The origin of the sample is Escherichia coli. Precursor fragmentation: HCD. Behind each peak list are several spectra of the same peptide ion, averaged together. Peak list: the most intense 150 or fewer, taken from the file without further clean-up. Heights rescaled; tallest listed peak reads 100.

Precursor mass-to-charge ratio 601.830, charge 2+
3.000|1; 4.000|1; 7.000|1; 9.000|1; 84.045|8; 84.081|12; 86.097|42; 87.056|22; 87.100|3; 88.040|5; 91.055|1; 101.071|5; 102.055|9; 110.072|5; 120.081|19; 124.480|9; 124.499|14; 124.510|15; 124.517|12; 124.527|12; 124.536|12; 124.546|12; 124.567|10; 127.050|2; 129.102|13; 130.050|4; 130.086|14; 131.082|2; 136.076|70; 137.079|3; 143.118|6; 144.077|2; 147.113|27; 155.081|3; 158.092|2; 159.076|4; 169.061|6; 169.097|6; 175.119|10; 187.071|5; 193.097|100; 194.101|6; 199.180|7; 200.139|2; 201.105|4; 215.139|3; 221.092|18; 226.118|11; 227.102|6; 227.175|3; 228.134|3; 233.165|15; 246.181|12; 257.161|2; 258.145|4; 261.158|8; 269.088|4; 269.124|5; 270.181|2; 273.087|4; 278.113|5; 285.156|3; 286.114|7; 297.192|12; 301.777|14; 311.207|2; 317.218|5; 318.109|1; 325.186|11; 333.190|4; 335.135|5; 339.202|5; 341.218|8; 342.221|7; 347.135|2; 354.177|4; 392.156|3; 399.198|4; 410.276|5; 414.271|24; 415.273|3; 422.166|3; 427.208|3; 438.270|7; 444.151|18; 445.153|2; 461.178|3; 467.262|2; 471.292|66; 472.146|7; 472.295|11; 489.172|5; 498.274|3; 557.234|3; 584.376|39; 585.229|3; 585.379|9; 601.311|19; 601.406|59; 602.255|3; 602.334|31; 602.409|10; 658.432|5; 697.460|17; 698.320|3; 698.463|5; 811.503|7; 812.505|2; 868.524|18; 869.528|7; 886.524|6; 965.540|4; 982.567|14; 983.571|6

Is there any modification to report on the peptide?
No modification to report.

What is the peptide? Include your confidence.
GYNGNLLGPAVK, probability 0.99

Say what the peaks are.
a2 (193.097), Imm-Y (136.076), y5 (471.292), Imm-L/I (86.097), y6 (584.376), y1 (147.113), y4 (414.271), Imm-N (87.056), b2 (221.092), y9 (868.524), y7 (697.460), y10 (982.567), y1-17 (130.086), y1-18 (129.102), y2 (246.181), Imm-K-17 (84.081), internal GPA (226.118), y5 isotope (472.295), internal GPAV (325.186), y6 isotope (585.379), internal NLL (341.218), y9 isotope (869.528), y8 (811.503), internal NGN (286.114), internal LL-28 (199.180), a2 isotope (194.101), y10 isotope (983.571), internal PA (169.097), y7 isotope (698.463), internal YN (278.113), y3 (317.218), b5-17 (489.172), b3 (335.135), internal LGPA (339.202), internal NGNL (399.198), y10-17 (965.540), internal NL (228.134), internal GNL (285.156), Imm-Y isotope (137.079), y4 isotope (415.273), internal GP (155.081), Imm-L/I isotope (87.100), internal LL (227.175), b4 (392.156), internal NL-28 (200.139), y8 isotope (812.505), b3-17 (318.109)

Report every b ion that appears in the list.
b2, b3 and b4.

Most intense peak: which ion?
The annotation at m/z 193.097 is a2, which stands for the first 2 residues (GY), charge 1+, minus CO.